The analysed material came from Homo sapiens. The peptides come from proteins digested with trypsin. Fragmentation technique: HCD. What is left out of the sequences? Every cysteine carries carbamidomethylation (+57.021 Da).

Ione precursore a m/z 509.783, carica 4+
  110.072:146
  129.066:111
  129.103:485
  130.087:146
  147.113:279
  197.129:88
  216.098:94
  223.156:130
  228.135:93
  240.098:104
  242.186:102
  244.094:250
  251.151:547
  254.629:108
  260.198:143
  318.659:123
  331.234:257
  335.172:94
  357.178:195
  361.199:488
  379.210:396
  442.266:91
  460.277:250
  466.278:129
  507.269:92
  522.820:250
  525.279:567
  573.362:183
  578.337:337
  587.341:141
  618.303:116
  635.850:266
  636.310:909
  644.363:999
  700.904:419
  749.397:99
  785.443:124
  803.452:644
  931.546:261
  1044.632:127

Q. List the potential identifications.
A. HLQEQLNELKTEIEALK
Confidence: confident, 99%

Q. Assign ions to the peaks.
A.
immonium H	110.072
y1-H2O	129.103
y1-NH3	130.087
y1	147.113
int NE-CO	216.098
a2	223.156
int LN	228.135
y2-H2O	242.186
int NE	244.094
b2	251.151
b4 2+	254.629
y2	260.198
b5 2+	318.659
y3	331.234
int LNE	357.178
b3-H2O	361.199
b3	379.210
y4-H2O	442.266
y4	460.277
y8 2+	466.278
y9 2+	522.820
y5	573.362
y10-H2O 2+	578.337
y10 2+	587.341
b5-H2O	618.303
y11-NH3 2+	635.850
b5	636.310
y11 2+	644.363
y12 2+	700.904
b6	749.397
y7-H2O	785.443
y7	803.452
y8	931.546
y9	1044.632

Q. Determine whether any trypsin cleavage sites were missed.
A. The peptide has 1, after K10.